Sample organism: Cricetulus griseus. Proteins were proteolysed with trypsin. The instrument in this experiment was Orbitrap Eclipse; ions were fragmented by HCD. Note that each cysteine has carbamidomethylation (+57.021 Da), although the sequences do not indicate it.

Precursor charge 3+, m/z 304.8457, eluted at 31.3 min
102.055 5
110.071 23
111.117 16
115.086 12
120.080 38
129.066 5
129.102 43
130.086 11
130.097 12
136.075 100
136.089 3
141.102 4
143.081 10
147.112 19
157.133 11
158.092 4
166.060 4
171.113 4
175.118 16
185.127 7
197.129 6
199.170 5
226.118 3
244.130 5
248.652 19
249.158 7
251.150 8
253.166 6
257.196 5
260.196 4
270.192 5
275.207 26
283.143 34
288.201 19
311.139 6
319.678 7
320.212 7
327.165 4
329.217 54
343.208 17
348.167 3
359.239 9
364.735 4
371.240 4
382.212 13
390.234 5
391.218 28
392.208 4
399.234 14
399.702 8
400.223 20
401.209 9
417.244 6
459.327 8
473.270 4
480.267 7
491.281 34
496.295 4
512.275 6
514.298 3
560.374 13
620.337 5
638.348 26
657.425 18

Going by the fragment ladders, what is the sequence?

Precursor m/z = 304.8457, charge = 3+, neutral mass = 911.515 Da.

From a start of water plus a proton (19.018), the y ions read from the C-terminal end:
y1 175.118: +156.100 = R
y2 288.201: +113.083 = L/I
y3 417.244: +129.043 = E
y4 514.298: +97.054 = P
Final y -> MH+: 398.22 = an unassigned stretch

The b ions, taken from the N-terminus, build up from a proton (1.007):
b2 270.192: +269.185 = tentatively L/I + R, order unknown
b3 399.234: +129.042 = E

What the steps support is <gap 269.185>EPELR; they leave the rest open. Read L as L or I.

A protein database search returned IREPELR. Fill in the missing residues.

- IR: calculated 269.185, observed 269.185
Its calculated mass is 911.519 Da, and the precursor gives 911.515.

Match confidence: good, 95%
Runners-up: LREPELR, speculative, 5%
Interpreted peaks (top candidate):
mz,ion
102.055,immonium E
158.092,y1-NH3+
175.118,y1+
248.652,b4++
253.166,b2-NH3+
270.192,b2+
288.201,y2+
371.240,a3+
382.212,b3-NH3+
391.218,y6-H2O++
399.234,b3+
400.223,y6++
417.244,y3+
514.298,y4+